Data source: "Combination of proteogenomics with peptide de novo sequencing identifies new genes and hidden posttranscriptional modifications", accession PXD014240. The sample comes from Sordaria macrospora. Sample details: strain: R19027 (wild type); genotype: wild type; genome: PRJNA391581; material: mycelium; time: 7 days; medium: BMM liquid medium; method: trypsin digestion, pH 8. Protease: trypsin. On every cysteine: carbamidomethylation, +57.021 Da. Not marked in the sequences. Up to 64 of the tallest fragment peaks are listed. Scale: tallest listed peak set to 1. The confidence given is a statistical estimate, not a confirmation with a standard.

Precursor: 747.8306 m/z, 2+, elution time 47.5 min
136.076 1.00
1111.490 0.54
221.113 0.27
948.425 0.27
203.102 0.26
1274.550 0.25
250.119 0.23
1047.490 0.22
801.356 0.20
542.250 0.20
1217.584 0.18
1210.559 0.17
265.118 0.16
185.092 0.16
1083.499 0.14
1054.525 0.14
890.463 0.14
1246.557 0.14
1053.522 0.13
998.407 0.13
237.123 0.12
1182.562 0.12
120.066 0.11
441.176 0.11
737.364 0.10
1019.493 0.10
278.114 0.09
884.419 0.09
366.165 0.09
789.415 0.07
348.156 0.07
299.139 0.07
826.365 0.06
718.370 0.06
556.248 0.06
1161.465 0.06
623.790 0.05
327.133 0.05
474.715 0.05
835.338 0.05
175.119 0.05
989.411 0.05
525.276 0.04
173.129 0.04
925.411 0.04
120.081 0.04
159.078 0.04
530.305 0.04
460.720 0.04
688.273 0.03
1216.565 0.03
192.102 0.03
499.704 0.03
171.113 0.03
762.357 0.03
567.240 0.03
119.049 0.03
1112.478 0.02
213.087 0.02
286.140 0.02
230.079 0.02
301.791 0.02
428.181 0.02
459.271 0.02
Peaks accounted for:
120.066,y1 +T
221.113,y2 +T
171.113,b2 +LG
286.140,b3 +D
801.356,b7
948.425,b8 +F
474.715,b8++
1111.490,b9 +Y
556.248,b9++
1274.550,b10 +Y
203.102,y2-H2O
366.165,y3-H2O
525.276,b5-CH4SO
1047.490,b9-CH4SO
1210.559,b10-CH4SO
1083.499,a9
1246.557,a10
185.092,int. PD-CO
213.087,int. PD
237.123,int. YT-CO
265.118,int. YT
299.139,int. YY-CO
327.133,int. YY
428.181,int. YYT
120.081,imm. F
136.076,imm. Y
Peptide matches:
1. LGDM(+15.99)RPDFYYTT [secure]
Molecular formula: C67H95N15O22S; Protein match: Major facilitator superfamily (MFS) profile domain-containing protein (SMACR_01466, A0A8S8ZRX2); Residues: 484-495; Species: Sordaria macrospora; Observed mass: 1493.647 Da; Residues whose order the peaks leave open: L1-G2, M4-D7
Probable second peptide in the scan: NYYYTAELSVDR, 2+, precursor 747.35. Ions: y1 175.119, b2 278.114, b3 441.176, y6 718.370, y7 789.415, y8 890.463, y9 1053.522